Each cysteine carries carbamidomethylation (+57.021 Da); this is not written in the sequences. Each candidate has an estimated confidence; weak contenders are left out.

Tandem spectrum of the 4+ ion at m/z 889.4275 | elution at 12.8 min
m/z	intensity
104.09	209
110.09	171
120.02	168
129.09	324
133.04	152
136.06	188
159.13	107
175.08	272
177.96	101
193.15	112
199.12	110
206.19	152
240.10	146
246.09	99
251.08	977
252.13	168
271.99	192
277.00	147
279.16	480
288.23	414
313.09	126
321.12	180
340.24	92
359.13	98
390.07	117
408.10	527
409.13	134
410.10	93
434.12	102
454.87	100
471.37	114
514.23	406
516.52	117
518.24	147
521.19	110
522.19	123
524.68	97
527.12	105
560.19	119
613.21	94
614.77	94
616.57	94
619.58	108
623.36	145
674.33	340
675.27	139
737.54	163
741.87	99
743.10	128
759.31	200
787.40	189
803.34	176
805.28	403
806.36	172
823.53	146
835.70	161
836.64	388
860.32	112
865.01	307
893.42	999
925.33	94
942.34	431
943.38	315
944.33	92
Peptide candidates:
1. MFEIKKICCIGAGYVGGPTCSVIAHMCPEIR - fairly confident, 90%
Molecular formula: C153H248N42O43S6
Error: -0.7 ppm
Matched intensity: 49%
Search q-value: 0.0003
Residues whose order the peaks leave open: M1-F2, K5-Y14, V15-A24, P28-E29
Fragment annotation: 110.09 = immonium H, 120.02 = immonium F, 136.06 = immonium Y, 175.08 = y1, 251.08 = a2, 279.16 = b2, 288.23 = y2, 390.07 = b3-H2O, 408.10 = b3, 409.13 = b3 isotope, 514.23 = y4, 521.19 = b4, 674.33 = y5, 675.27 = y5 isotope, 787.40 = y13++ or y6-H2O, 805.28 = y6, 806.36 = y6 isotope, 836.64 = b14++, 925.33 = y7-NH3, 942.34 = y7, 943.38 = y7 isotope

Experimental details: The proteins had been digested by trypsin. Source instrument: Orbitrap Fusion Lumos. MS2 resolution: low (0.5 m/z tolerance).